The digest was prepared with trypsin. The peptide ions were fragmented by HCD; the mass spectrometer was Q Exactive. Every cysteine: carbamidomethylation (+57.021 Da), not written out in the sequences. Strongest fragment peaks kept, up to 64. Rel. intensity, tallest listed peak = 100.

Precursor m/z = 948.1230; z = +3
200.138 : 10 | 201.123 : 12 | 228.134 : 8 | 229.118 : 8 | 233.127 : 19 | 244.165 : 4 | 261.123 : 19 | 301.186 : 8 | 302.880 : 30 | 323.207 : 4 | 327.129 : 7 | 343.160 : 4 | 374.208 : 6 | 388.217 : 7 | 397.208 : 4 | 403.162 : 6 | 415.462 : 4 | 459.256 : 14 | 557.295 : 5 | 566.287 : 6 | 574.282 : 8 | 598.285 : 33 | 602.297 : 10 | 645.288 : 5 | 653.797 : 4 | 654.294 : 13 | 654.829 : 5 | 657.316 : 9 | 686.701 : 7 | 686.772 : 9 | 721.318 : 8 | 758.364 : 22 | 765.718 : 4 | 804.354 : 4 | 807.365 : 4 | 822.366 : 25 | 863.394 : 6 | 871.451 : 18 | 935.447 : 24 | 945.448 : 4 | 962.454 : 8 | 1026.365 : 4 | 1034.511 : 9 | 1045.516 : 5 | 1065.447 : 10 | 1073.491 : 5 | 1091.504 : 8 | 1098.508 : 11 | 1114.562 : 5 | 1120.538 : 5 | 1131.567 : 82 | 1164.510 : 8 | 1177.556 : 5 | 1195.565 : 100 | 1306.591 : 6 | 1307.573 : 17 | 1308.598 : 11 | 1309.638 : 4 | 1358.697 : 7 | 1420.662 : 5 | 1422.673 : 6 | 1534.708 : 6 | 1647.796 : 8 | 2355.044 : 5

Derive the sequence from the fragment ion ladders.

The neutral mass calculated from the precursor m/z 948.1230 and charge 3+ is 2841.347 Da.

y ions, from the C-terminus, starting at water plus a proton (19.018):
y2 244.165: +225.147 = a gap consistent with K + P
y3 301.186: +57.021 = G
y4 388.217: +87.031 = S
y5 459.256: +71.039 = A
y6 574.282: +115.026 = D
y7 721.318: +147.036 = M(+15.99)
y8 822.366: +101.048 = T
y9 935.447: +113.081 = L/I
y10 1098.508: +163.061 = Y
y11 1195.565: +97.057 = P
y13 1422.673: +227.108 = a gap consistent with L/I + N, or Q + V
MH+ minus the last y ion: 1419.68 = residues not identified by this step

The b series goes from the N-terminus, and its starting value is a proton (1.007):
b2 200.138: +199.131 = a gap consistent with A + K
b? 602.297: +402.159 = residues not identified by this step
b? 863.394: +261.097 = a gap consistent with C(+57.02) + T, or F + N, or M(+15.99) + N
b? 962.454: +99.060 = V
b? 1091.504: +129.050 = perhaps E
b? 1307.573: +216.069 = a gap consistent with D + T, or E + S
b? 1420.662: +113.089 = L/I
b? 1534.708: +114.046 = N
b? 1647.796: +113.088 = L/I

What the steps support is {199.131}{402.159}{261.097}V{129.050}{216.069}LNLPYLTM(+15.99)DASG{225.147}; they leave the rest open. Mass does not tell L from I, so L stands for either.

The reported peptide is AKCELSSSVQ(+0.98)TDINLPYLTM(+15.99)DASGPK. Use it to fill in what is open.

The gap of 199.131 is AK, calculated 199.132.
The gap of 402.159 is C(+57.02)EL, calculated 402.157.
The gap of 261.097 is SSS, calculated 261.096.
The gap of 129.050 is Q(+0.98), calculated 129.043.
The gap of 216.069 is TD, calculated 216.075.
The gap of 225.147 is PK, calculated 225.148.
The whole peptide comes to 2841.341 Da, against 2841.347 measured.

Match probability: 98%
Ion assignments: {"200.138": "b2", "201.123": "internal LS", "228.134": "internal IN", "229.118": "internal VQ(+0.98)", "233.127": "internal PY-CO", "244.165": "y2", "261.123": "internal PY", "301.186": "y3", "343.160": "internal DIN", "374.208": "internal LPY", "388.217": "y4", "403.162": "internal CEL", "459.256": "y5", "566.287": "y11-CH4SO++", "574.282": "y6", "598.285": "y11++", "602.297": "b5", "645.288": "b12-H2O++", "654.294": "b12++", "654.829": "y12++", "657.316": "y7-CH4SO", "721.318": "y7", "758.364": "y8-CH4SO", "804.354": "y8-H2O", "822.366": "y8", "863.394": "b8", "871.451": "y9-CH4SO", "935.447": "y9", "962.454": "b9", "1034.511": "y10-CH4SO", "1073.491": "b10-H2O", "1091.504": "b10", "1098.508": "y10", "1131.567": "y11-CH4SO", "1177.556": "y22++", "1195.565": "y11", "1307.573": "b12", "1358.697": "y13-CH4SO", "1420.662": "b13", "1422.673": "y13", "1534.708": "b14", "1647.796": "b15"}